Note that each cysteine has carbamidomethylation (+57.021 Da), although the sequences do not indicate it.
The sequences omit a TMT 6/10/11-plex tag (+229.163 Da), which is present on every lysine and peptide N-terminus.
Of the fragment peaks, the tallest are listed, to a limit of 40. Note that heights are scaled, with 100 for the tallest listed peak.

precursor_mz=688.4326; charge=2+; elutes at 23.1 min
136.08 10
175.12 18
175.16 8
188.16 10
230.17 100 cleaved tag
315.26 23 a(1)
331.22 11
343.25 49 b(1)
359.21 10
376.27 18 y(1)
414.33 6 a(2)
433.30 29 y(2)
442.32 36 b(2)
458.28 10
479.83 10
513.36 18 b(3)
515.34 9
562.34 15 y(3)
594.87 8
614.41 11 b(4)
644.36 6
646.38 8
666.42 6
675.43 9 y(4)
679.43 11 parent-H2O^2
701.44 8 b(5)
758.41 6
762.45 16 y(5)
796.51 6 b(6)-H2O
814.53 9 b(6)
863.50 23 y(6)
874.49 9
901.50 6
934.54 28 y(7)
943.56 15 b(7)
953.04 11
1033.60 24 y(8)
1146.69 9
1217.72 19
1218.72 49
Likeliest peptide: LVATSLEGK 99%
Mods: only the fixed ones | Calculated mass: 1374.8488 Da | Mass error: +1.3 ppm | Intensity explained: 66% | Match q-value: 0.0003 | Precursor neutral mass: 1374.851 Da | Stretches of unproven order: none

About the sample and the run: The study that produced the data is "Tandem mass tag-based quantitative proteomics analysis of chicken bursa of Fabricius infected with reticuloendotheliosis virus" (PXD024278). Sample: Gallus gallus. Sample details: strain: specific-pathogen-free chicken; material: bursa of Fabricius; fraction: 5. The proteins underwent trypsin digestion. MS2 spectra: HCD, acquired on Q Exactive Plus.